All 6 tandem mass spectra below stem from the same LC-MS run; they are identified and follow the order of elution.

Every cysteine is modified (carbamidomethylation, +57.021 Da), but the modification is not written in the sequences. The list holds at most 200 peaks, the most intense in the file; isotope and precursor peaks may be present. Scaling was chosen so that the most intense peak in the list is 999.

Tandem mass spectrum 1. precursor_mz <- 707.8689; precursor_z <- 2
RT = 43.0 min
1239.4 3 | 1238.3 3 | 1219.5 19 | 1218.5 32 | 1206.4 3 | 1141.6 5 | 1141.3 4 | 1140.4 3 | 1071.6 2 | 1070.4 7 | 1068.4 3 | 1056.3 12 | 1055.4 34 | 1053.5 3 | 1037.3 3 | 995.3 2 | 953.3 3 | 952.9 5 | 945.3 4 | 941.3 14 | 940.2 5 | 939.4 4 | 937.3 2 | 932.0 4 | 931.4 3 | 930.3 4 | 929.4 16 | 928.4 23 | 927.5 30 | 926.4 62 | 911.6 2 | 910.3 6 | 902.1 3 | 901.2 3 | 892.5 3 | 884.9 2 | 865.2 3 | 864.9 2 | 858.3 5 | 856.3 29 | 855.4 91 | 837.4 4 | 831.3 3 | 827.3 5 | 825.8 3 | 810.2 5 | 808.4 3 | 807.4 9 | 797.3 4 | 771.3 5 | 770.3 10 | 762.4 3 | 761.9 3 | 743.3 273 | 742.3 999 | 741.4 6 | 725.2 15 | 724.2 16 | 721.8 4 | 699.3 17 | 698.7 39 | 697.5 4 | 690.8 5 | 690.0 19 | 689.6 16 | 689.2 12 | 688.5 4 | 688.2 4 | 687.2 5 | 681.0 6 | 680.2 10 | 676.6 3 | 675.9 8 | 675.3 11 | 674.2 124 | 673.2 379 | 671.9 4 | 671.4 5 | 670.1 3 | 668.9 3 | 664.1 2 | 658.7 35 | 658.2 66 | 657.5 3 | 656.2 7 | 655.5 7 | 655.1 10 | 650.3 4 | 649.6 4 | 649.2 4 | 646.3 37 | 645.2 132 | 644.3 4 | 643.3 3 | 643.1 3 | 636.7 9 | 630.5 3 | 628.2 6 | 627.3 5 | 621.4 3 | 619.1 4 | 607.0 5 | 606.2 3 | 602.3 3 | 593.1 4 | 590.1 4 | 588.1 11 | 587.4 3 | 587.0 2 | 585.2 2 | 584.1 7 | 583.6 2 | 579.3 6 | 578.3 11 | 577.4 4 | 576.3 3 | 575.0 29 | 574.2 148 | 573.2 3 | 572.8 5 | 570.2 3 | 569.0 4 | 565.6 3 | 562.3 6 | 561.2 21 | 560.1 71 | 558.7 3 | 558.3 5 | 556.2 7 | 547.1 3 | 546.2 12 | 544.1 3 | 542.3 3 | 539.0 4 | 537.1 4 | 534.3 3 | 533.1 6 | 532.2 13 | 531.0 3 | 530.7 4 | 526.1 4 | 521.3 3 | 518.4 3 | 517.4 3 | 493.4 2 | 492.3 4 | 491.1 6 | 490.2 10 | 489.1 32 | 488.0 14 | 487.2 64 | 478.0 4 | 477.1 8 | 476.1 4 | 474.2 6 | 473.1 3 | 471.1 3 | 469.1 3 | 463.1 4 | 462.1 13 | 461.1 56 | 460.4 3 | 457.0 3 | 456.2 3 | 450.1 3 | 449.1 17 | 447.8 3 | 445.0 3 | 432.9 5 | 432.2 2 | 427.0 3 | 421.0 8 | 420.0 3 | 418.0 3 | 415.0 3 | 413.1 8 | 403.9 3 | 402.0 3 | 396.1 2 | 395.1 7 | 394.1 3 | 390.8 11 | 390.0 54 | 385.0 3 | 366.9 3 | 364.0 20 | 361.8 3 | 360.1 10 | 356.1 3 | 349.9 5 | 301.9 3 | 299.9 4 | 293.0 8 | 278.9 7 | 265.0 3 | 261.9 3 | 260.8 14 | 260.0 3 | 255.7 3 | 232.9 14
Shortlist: {"VPYEAIPGTPQSR": "near certain"}
Theoretical neutral mass: 1413.7252 Da
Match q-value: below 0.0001
From protein: Outer membrane lipoprotein carrier protein LolA (HLI17_06030, A0A7Y2W454)
Peak annotations: 390.0 [y3], 487.2 [y4], 645.2 [y6], 742.3 [y7], 855.4 [y8], 926.4 [y9], 1055.4 [y10], 1218.5 [y11], 658.2 [y12(2+)], 489.1 [b4], 560.1 [b5], 673.2 [b6], 928.4 [b9], 461.1 [a4], 698.7 [precursor-18(2+)], 488.0 [y4+i], 490.2 [b4+i], 561.2 [b5+i], 646.3 [y6+i], 674.2 [b6+i], 743.3 [y7+i], 856.3 [y8+i], 927.5 [y9+i], 929.4 [b9+i], 1056.3 [y10+i], 1219.5 [y11+i]

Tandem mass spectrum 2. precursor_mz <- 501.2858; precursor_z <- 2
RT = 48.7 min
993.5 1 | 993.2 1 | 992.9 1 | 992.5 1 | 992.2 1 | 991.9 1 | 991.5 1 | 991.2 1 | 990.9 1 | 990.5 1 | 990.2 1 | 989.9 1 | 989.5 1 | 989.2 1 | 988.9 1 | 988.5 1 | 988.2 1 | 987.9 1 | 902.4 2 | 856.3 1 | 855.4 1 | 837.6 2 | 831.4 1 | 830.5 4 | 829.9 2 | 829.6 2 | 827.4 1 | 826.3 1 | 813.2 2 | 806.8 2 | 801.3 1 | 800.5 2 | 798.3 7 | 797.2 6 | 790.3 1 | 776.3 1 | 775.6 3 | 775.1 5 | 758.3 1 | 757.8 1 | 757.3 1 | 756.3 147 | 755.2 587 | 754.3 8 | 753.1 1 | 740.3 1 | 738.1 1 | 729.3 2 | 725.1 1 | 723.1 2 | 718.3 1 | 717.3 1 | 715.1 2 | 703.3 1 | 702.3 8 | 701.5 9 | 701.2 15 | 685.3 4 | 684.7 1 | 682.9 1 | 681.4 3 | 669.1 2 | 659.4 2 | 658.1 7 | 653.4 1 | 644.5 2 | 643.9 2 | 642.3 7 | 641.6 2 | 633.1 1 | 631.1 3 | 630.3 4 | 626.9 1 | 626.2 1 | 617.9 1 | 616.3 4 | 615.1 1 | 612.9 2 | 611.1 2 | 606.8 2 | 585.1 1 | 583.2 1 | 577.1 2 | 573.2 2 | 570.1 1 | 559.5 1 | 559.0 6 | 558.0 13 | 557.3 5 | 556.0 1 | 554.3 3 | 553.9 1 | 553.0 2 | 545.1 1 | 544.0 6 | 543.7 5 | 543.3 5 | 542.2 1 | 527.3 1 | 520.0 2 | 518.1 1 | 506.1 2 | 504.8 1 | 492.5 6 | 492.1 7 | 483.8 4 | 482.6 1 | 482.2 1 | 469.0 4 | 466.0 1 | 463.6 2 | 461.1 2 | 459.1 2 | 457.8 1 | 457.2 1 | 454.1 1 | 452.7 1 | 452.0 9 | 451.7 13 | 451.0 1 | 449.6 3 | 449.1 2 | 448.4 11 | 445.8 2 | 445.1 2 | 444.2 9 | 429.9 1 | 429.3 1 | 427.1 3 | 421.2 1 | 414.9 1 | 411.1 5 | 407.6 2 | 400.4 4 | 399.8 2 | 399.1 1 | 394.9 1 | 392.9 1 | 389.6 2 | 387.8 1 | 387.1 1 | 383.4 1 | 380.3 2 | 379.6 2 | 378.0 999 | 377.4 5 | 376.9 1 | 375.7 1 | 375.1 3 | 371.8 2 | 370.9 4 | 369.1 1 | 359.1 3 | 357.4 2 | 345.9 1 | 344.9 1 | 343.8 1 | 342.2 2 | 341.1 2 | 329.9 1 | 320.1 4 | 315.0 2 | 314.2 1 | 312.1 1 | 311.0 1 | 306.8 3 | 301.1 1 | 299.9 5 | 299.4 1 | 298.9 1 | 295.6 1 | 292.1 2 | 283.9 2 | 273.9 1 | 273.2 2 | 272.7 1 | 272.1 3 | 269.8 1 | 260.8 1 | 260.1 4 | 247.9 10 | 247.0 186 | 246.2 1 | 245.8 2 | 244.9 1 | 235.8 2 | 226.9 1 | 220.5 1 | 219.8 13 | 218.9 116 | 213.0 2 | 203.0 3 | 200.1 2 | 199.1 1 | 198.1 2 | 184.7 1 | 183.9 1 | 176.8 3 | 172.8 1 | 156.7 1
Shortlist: {"VFPDVPVTK": "near certain"}
Theoretical neutral mass: 1000.5593 Da
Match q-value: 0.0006
From protein: Large ribosomal subunit protein uL16 (rplP, B5ZYU2)
Peak annotations: 755.2 [y7], 378.0 [y7(2+)], 247.0 [b2], 218.9 [a2], 756.3 [y7+i]

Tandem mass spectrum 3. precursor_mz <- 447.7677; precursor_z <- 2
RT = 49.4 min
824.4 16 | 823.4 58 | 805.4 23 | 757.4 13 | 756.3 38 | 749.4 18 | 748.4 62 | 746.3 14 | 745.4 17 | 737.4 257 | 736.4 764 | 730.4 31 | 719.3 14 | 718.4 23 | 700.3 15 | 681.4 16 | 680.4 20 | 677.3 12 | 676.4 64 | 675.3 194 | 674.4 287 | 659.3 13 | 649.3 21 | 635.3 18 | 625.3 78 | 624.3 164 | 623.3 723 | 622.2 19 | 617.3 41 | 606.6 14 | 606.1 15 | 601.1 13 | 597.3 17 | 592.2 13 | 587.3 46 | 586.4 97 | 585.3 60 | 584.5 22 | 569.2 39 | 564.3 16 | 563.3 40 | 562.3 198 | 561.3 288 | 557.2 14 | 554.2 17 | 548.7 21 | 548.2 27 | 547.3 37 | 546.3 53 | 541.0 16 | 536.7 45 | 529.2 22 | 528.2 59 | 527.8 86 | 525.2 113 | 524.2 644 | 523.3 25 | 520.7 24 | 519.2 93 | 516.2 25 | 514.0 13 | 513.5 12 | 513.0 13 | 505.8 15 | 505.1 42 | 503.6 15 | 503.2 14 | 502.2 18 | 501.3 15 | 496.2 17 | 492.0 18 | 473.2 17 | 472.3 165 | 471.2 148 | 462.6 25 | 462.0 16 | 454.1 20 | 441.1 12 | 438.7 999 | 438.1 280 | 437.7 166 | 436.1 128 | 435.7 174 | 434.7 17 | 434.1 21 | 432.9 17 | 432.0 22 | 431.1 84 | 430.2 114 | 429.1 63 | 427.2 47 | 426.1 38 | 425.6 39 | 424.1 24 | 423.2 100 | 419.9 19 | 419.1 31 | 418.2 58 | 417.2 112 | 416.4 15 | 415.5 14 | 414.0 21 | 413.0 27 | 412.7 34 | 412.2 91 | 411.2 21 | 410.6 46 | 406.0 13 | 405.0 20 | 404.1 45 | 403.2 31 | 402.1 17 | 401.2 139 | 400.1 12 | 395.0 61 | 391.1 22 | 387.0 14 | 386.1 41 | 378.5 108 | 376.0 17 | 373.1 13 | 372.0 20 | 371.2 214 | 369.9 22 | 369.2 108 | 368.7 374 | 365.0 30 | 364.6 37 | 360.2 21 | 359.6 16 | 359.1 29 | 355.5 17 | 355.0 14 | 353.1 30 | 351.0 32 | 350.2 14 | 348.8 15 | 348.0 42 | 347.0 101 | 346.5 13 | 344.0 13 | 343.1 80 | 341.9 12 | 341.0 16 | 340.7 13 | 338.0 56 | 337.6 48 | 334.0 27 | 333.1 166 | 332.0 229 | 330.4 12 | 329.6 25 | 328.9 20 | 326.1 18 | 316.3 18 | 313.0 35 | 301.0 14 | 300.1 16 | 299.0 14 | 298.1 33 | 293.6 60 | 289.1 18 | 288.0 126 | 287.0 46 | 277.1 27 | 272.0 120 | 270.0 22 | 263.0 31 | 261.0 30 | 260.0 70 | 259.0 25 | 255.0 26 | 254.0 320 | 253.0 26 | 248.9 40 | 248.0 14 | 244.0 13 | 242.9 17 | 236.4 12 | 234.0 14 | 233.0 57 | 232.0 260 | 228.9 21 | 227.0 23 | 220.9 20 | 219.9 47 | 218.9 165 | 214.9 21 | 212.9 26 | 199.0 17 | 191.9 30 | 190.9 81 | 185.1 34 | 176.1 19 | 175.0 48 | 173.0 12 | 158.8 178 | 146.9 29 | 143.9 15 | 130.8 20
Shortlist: {"ASLVTYLK": "near certain"}
Theoretical neutral mass: 893.5222 Da
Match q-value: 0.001
Peak annotations: 423.2 [y3], 524.2 [y4], 623.3 [y5], 736.4 [y6], 368.7 [y6(2+)], 823.4 [y7], 412.2 [y7(2+)], 272.0 [b3], 371.2 [b4], 472.3 [b5], 748.4 [b7], 718.4 [y6-18], 805.4 [y7-18], 617.3 [b6-18], 730.4 [b7-18], 343.1 [a4], 438.7 [precursor-18(2+)], 372.0 [b4+i], 424.1 [y3+i], 473.2 [b5+i], 525.2 [y4+i], 624.3 [y5+i], 719.3 [y6-18+i], 737.4 [y6+i], 749.4 [b7+i], 824.4 [y7+i]

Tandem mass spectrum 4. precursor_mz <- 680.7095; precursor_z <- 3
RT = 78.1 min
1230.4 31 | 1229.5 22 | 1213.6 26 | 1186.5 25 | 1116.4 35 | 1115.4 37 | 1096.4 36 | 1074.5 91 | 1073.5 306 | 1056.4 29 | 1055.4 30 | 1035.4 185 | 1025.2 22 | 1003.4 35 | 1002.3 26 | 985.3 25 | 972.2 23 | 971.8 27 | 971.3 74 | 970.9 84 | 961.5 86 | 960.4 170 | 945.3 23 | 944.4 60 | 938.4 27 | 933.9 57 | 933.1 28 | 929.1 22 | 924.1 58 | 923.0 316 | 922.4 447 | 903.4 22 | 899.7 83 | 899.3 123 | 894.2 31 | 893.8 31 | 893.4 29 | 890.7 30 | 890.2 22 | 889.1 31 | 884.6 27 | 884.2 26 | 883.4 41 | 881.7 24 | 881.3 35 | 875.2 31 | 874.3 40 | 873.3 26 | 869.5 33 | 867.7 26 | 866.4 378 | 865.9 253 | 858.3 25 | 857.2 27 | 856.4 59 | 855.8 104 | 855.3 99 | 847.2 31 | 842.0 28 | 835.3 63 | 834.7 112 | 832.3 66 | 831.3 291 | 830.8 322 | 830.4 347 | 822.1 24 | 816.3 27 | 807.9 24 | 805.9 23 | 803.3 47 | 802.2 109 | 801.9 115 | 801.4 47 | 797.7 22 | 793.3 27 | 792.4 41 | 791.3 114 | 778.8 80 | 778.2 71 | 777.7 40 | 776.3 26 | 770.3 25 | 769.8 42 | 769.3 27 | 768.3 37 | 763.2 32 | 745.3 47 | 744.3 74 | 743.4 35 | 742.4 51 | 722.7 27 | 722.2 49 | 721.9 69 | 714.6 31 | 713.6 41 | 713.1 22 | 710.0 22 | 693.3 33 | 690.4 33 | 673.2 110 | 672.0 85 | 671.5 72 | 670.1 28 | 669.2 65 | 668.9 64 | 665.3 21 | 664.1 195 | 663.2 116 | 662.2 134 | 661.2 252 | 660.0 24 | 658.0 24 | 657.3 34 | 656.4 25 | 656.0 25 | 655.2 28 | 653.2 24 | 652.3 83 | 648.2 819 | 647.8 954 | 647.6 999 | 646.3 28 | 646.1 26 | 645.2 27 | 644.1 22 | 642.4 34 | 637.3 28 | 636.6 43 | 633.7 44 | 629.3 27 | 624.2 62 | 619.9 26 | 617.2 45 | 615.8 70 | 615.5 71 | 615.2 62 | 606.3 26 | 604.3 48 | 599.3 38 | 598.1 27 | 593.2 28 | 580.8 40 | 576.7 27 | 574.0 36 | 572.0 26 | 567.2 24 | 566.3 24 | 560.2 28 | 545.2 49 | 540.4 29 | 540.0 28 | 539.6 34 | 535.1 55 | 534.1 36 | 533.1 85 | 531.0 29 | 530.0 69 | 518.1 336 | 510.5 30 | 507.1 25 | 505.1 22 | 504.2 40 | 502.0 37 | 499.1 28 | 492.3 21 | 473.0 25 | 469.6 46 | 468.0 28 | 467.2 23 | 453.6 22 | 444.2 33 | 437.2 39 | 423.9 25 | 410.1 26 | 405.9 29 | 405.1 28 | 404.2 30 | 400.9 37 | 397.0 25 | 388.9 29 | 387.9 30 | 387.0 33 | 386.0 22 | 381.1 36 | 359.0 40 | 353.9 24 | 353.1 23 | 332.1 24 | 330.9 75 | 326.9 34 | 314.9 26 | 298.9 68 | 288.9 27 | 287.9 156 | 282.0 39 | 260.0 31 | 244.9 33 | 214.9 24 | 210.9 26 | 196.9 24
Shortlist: {"VPLAGCGILGSAAALDKDIAK": "near certain"}
Theoretical neutral mass: 2039.1085 Da
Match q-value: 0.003
Peak annotations: 287.9 [y5(2+)], 801.9 [y16(2+)], 830.4 [y17(2+)], 866.4 [y18(2+)], 922.4 [y19(2+)], 970.9 [y20(2+)], 647.8 [y20(3+)], 855.8 [b18(2+)]

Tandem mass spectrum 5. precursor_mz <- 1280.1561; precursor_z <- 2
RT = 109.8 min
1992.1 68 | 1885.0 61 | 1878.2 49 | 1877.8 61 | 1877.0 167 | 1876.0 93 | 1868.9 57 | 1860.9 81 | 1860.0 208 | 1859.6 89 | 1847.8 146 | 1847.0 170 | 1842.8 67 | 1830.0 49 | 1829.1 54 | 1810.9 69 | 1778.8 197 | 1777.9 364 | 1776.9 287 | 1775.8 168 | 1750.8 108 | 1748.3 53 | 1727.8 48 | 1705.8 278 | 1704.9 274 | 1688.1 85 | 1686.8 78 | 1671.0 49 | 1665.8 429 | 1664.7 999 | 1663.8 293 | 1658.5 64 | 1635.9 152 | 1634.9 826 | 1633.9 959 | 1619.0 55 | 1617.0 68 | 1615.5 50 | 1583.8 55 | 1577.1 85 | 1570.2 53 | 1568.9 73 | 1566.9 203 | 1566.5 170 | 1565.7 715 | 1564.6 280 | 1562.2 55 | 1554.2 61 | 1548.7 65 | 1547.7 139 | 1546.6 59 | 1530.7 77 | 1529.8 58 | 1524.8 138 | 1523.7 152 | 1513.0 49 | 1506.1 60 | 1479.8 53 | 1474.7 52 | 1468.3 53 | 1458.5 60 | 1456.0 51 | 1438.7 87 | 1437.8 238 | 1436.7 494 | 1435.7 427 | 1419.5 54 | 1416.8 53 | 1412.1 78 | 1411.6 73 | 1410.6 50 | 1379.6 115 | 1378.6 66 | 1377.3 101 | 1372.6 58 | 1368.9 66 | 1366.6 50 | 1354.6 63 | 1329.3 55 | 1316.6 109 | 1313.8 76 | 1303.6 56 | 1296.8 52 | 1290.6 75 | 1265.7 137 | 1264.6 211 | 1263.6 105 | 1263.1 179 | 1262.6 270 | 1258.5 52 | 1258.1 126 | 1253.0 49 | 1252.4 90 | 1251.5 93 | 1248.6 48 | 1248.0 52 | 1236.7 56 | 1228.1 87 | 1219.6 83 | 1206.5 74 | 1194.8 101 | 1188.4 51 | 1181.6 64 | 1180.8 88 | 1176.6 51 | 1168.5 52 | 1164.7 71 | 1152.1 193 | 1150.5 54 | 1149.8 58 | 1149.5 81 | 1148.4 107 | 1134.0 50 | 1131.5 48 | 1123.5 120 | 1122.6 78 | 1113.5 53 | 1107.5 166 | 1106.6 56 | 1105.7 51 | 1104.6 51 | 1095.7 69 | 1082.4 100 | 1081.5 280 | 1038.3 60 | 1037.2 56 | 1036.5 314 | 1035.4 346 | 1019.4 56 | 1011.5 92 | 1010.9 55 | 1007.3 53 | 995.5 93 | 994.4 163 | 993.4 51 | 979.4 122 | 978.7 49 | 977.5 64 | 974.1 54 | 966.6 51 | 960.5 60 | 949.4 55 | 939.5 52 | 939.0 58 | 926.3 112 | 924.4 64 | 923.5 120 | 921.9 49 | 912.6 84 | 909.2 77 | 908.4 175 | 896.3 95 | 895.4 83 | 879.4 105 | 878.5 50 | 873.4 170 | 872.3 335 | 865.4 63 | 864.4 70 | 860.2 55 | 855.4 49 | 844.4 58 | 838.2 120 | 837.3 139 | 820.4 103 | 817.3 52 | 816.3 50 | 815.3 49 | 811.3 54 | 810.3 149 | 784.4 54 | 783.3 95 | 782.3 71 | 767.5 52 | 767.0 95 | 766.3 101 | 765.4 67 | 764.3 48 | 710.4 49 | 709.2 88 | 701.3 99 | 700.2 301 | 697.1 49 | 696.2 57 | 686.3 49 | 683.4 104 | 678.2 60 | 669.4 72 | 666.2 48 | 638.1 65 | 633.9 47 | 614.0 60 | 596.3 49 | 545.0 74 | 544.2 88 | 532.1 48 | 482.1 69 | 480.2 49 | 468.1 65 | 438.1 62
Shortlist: {"QELGEGVAAAPVADAVSALTNLGYSR": "near certain"}
Theoretical neutral mass: 2558.2976 Da
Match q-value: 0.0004
Peak annotations: 810.3 [y7], 923.5 [y8], 1081.5 [y10], 1366.6 [y13], 1633.9 [y16], 1704.9 [y17], 1775.8 [y18], 1847.0 [y19], 784.4 [b8], 855.4 [b9], 1122.6 [b12], 1379.6 [b15], 1565.7 [b17], 977.5 [y9-17], 596.3 [b6-18], 766.3 [b8-18], 908.4 [b10-18], 1104.6 [b12-18], 1176.6 [b13-17], 1290.6 [b14-18], 1547.7 [b17-18], 811.3 [y7+i], 909.2 [b10-18+i], 924.4 [y8+i], 1082.4 [y10+i], 1566.5 [b17+i], 1634.9 [y16+i], 1705.8 [y17+i], 1847.8 [y19+i]

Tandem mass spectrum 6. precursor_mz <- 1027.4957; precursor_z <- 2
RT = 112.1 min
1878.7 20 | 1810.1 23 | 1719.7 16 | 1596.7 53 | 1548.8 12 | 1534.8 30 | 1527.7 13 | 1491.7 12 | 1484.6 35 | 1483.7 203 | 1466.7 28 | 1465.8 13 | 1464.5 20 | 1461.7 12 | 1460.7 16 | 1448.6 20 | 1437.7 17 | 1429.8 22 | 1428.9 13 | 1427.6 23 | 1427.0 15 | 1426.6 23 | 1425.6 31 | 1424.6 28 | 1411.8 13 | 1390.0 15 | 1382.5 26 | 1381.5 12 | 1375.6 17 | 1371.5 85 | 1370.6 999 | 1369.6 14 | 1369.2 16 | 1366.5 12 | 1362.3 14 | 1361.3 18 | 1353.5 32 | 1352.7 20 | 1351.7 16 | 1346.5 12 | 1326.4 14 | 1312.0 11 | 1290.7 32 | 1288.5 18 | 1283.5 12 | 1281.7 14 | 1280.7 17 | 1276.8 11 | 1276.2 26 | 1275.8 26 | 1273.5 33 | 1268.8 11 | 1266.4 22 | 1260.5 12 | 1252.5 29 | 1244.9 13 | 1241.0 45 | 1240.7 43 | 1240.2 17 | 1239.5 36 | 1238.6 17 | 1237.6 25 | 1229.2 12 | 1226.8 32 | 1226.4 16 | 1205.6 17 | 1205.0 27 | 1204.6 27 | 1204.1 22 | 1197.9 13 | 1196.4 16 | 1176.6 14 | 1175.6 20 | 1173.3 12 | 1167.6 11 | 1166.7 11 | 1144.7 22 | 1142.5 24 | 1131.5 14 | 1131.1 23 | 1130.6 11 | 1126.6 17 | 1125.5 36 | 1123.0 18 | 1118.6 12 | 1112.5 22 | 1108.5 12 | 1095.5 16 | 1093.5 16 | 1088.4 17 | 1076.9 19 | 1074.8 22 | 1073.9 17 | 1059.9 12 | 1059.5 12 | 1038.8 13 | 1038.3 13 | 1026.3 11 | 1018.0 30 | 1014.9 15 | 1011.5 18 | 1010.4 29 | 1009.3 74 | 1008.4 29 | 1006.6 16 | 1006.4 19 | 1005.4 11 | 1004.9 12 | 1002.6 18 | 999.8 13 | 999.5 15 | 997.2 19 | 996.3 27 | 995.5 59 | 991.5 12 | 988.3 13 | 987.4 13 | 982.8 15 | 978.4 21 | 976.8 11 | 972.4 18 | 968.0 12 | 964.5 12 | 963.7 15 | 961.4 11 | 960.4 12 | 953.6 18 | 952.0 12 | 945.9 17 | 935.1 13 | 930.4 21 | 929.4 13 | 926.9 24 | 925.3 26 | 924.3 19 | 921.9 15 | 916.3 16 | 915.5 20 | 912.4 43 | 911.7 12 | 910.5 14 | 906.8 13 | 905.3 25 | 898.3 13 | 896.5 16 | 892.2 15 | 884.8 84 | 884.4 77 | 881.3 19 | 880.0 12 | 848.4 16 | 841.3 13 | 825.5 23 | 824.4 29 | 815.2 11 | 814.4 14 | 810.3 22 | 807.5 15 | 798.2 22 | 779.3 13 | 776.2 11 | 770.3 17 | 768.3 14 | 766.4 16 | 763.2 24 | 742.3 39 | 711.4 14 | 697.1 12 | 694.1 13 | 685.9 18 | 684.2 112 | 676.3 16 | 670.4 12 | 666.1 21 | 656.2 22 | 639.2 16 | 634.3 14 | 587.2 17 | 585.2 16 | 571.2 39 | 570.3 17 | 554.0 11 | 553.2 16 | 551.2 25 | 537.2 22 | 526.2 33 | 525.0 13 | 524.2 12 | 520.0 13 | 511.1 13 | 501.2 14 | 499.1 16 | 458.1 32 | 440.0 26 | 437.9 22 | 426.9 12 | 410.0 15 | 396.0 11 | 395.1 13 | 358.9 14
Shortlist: {"DEGGVILPMFNDFVNASTK": "near certain"}
Theoretical neutral mass: 2052.9826 Da
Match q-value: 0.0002
Peak annotations: 995.5 [y9], 1142.5 [y10], 1273.5 [y11], 1370.6 [y12], 1483.7 [y13], 742.3 [y13(2+)], 1596.7 [y14], 458.1 [b5], 571.2 [b6], 684.2 [b7], 912.4 [b9], 1534.8 [b14], 978.4 [y9-17], 1125.5 [y10-17], 1353.5 [y12-17], 1466.7 [y13-17], 656.2 [a7], 884.4 [a9], 996.3 [y9+i], 1126.6 [y10-17+i], 1371.5 [y12+i], 1484.6 [y13+i]

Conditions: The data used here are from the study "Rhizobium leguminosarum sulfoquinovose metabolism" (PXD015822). Taxon: Rhizobium cf. leguminosarum. Experimental condition: material: whole cell lysate; treatment: sulfoquinovose. Protease for the digest: trypsin. MS/MS on LTQ Orbitrap Elite, fragmentation by CID. The fragment scans are low resolution (about ±0.5 m/z).